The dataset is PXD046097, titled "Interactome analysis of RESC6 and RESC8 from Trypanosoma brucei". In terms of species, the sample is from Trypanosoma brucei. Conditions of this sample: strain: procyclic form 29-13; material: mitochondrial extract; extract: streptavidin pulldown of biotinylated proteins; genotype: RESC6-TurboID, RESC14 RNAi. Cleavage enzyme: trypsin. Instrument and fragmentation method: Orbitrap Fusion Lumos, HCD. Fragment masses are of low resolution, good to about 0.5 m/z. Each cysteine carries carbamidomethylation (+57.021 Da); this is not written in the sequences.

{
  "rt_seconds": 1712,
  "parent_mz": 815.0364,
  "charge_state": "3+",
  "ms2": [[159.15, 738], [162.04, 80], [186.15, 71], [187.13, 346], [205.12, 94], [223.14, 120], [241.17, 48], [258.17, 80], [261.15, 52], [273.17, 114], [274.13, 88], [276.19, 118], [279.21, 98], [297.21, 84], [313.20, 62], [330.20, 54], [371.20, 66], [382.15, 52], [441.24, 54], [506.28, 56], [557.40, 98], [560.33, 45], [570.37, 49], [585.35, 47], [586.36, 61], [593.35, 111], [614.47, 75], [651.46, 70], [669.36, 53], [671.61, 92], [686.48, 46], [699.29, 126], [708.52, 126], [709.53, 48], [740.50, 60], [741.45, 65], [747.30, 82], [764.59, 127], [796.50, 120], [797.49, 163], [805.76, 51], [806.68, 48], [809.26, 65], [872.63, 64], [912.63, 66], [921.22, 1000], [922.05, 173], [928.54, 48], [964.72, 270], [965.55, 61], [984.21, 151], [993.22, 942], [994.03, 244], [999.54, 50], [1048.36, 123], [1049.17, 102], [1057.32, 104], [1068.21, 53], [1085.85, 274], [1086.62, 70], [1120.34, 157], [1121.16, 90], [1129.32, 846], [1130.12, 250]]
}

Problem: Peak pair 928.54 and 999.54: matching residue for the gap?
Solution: The two peaks differ by 71.00; this matches alanine (A), residue mass 71.04.

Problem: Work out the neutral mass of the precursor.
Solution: Evaluating 3 × (m/z − 1.00728) gives 2442.087 Da.

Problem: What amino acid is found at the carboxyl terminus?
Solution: K (lysine).

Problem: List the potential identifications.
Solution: SVSGQGSPTDADRGEASTFSTEEK - very high

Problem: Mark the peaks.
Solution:
y17++	921.22
y19++	993.22
y22++	1129.32
a2	159.15
b2	187.13
y21++	1085.85
y18++	964.72
y19-H2O++	984.21
y14++	764.59
y2	276.19
y5	593.35
y20++	1057.32
y12++	671.61
y5++	297.21
y2-H2O	258.17
y17+++	614.47
precursor-H2O+++	809.26
y16++	872.63
b4-H2O	313.20
b7-NH3	586.36
y6	740.50
y4	506.28
b5-H2O	441.24
y9	999.54
y8	928.54
b7-H2O	585.35

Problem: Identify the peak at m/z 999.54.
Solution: Assignment for m/z 999.54: y9, i.e. the last 9 residues (ASTFSTEEK), charge 1+.

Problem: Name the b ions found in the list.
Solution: b2.

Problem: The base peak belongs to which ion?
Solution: For m/z 921.22, the assignment is y17++: the last 17 residues (PTDADRGEASTFSTEEK), charge 2+.

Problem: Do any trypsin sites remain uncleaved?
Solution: The chain stayed uncut after R13, which makes 1.